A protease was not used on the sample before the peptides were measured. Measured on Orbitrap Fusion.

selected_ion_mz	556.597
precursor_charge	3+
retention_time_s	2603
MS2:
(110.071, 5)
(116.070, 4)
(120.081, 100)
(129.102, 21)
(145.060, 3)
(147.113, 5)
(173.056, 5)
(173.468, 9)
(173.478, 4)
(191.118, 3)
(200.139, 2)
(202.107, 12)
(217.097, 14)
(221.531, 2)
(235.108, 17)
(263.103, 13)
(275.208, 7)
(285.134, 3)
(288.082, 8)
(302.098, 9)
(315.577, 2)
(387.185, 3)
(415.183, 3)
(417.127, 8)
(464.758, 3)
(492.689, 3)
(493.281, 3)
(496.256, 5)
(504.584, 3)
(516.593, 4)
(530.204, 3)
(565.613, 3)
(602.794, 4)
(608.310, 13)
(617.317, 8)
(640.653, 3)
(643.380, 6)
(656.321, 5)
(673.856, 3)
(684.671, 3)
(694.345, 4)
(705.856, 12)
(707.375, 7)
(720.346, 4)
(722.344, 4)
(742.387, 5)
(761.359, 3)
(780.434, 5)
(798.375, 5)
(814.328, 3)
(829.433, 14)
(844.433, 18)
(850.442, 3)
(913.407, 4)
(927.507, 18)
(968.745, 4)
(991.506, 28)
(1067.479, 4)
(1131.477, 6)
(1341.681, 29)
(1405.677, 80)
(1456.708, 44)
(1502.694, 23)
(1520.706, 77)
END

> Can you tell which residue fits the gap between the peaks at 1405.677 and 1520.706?
The residue matching the gap of 115.029 is aspartate (D), residue mass 115.027.

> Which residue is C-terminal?
K, that is, lysine.

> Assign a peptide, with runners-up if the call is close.
FDGDEIFHVDM[Oxidation]AKK [99%]

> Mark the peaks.
y1 = 147.113 | y2 = 275.208 | y4 = 493.281 | y5 = 608.310 | y6 = 707.375 | y7 = 844.433 | y8 = 991.506 | y8^2 = 496.256 | y10^2 = 617.317 | y12 = 1405.677 | y13 = 1520.706 | b2 = 263.103 | y1-18 = 129.102 | y6-64 = 643.380 | y7-64 = 780.434 | y8-64 = 927.507 | y12-64 = 1341.681 | y12-18^2 = 694.345 | y13-64 = 1456.708 | y13-18 = 1502.694 | a2 = 235.108 | internal-DG-28 = 145.060 | internal-DG = 173.056 | internal-AK = 200.139 | internal-FH = 285.134 | internal-DGD = 288.082 | internal-GDE = 302.098 | internal-GDEI = 415.183 | internal-DGDE = 417.127 | immonium H = 110.071 | immonium F = 120.081

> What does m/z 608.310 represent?
Peak at m/z 608.310, assigned y5: the last 5 residues (DMAKK), charge 1+.

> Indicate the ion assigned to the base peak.
Assignment for m/z 120.081: immonium F, i.e. the immonium ion of phenylalanine.

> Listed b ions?
b2.